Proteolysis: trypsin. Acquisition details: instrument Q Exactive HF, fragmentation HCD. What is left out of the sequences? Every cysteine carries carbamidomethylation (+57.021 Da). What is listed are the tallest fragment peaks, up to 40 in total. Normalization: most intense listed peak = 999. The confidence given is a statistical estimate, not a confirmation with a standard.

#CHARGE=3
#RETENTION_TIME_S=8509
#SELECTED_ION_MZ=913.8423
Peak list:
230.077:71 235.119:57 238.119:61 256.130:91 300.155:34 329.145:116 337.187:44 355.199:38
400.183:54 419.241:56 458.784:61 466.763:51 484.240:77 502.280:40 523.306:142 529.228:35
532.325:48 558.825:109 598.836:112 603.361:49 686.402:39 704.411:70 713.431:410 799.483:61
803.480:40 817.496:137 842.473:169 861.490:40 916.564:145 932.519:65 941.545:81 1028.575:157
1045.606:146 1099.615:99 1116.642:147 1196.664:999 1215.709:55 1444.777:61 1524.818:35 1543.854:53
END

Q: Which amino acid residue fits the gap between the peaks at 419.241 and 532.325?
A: gap=113.084; residue=leucine or isoleucine (L/I); residue mass=113.084

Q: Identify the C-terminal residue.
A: Arginine, R.

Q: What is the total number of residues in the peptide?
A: 27 amino acid residues.

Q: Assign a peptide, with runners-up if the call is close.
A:
  IAPHLATLVEAVNDVPASVEPSAVALR, 0.99

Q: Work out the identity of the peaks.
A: 713.431 is y7, 842.473 is y8, 941.545 is y9, 1028.575 is y10, 1099.615 is y11, 1196.664 is y12, 598.836 is y12++, 419.241 is b4, 532.325 is b5, 603.361 is b6, 704.411 is b7, 817.496 is b8, 916.564 is b9, 458.784 is b9++, 1045.606 is b10, 523.306 is b10++, 1116.642 is b11, 558.825 is b11++, 1215.709 is b12, 1444.777 is b14, 1543.854 is b15, 686.402 is b7-H2O, 799.483 is b8-H2O, 230.077 is internal ND, 235.119 is internal PH, 238.119 is internal PAS-H2O, 256.130 is internal PAS, 300.155 is internal VEA, 329.145 is internal VND, 355.199 is internal VPAS, 400.183 is internal AVND, 484.240 is internal PASVE

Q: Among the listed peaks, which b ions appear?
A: b4, b5, b6, b7, b8, b9, b10, b11, b12, b14 and b15.

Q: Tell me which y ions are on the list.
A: y7, y8, y9, y10, y11 and y12.

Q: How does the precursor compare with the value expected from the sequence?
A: The theoretical value, m/z 913.8395, yields a relative error of +3.1 ppm.